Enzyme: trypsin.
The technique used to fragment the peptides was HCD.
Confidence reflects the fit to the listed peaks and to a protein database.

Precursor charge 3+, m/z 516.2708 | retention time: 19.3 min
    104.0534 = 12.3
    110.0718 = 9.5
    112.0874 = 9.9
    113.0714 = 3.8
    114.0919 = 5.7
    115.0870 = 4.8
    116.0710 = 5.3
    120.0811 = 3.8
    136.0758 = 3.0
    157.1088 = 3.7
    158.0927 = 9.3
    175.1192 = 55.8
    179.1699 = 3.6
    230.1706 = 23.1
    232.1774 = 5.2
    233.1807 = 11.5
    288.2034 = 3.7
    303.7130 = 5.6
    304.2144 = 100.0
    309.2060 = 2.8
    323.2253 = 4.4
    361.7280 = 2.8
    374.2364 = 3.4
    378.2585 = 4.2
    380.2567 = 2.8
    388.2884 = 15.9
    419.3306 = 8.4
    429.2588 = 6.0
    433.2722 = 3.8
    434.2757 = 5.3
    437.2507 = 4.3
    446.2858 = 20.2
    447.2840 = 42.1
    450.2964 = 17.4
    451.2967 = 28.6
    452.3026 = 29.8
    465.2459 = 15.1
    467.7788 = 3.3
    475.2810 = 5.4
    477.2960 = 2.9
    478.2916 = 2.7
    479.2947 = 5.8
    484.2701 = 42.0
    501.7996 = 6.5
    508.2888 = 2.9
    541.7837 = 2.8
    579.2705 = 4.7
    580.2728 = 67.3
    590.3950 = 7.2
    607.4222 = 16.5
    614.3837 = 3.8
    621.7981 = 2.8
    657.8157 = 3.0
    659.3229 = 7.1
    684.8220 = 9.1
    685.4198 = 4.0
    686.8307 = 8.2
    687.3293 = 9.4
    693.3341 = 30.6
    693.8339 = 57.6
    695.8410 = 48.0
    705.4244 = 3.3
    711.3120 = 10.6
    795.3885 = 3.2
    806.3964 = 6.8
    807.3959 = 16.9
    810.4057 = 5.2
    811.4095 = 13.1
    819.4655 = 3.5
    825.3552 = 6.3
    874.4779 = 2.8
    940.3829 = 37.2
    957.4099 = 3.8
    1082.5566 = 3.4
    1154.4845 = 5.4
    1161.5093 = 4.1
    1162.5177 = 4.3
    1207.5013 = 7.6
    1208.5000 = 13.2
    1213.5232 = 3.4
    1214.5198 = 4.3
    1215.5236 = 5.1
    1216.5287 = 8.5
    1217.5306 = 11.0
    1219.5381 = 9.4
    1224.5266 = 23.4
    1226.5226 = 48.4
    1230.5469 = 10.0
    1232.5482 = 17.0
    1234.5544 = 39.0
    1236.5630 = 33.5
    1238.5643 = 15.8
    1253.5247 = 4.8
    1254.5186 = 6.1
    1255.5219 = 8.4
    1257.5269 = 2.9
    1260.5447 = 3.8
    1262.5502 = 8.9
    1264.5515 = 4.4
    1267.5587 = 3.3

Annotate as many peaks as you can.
[(175.1192, "y1 +R"), (607.4222, "y2 +K(+304.21)"), (304.2144, "y2++"), (361.7280, "y3++ +D"), (484.2701, "y5++ +MN"), (1082.5566, "y6 +D"), (541.7837, "y6++"), (465.2459, "b1 +(+304.21)-C(+57.02)"), (580.2728, "b2 +D"), (711.3120, "b3 +M"), (825.3552, "b4 +N"), (940.3829, "b5 +D"), (157.1088, "y1-H2O"), (158.0927, "y1-NH3"), (590.3950, "y2-NH3"), (705.4244, "y3-NH3"), (819.4655, "y4-NH3"), (437.2507, "a1"), (104.0534, "immonium M"), (112.0874, "immonium R-NH3")]

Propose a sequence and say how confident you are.
(+304.21)-C(+57.02)DMNDK(+304.21)R - 99%

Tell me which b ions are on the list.
b1, b2, b3, b4 and b5.

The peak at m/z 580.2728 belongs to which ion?
The m/z 580.2728 peak is b2, meaning the first 2 residues (CD), charge 1+.